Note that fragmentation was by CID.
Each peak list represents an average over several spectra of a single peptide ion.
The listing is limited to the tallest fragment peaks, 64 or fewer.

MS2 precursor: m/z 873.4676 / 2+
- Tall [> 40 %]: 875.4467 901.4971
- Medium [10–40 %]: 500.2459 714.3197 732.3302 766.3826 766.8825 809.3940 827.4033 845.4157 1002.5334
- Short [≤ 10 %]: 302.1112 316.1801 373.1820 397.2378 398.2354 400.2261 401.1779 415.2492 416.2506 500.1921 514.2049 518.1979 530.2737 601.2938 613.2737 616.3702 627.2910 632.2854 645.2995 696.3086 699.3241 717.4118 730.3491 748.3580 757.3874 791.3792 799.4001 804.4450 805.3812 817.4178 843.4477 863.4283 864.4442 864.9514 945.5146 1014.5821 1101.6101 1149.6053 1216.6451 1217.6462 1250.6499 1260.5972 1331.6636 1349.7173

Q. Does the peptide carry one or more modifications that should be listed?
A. Modifications to report: none.

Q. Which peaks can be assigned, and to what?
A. 416.2506 is y3 +QIR | 616.3702 is y5 +SL | 717.4118 is y6 +T | 804.4450 is y7 +S | 901.4971 is y8 +P | 1014.5821 is y9 +L | 1101.6101 is y10 +S | 1216.6451 is y11 +D | 1331.6636 is y12 +D | 766.3826 is y14²⁺ +TV | 316.1801 is b3 +TIT | 415.2492 is b4 +V | 530.2737 is b5 +D | 645.2995 is b6 +D | 732.3302 is b7 +S | 845.4157 is b8 +L | 757.3874 is y14-H2O²⁺ | 397.2378 is b4-H2O | 627.2910 is b6-H2O | 714.3197 is b7-H2O | 827.4033 is b8-H2O | 817.4178 is a8 | 864.4442 is precursor-H2O²⁺ | 864.9514 is precursor-NH3²⁺ | 398.2354 is b4-H2O M+1 | 766.8825 is y14²⁺ M+1 | 1217.6462 is y11 M+1

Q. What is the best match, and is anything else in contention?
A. TITVDDSLPSTSLQIR (high, 99%)

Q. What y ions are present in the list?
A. y3, y5, y6, y7, y8, y9, y10, y11, y12 and y14.

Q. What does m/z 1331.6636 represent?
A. m/z: 1331.6636 | Ion: y12 | Description: the last 12 residues (DDSLPSTSLQIR), charge 1+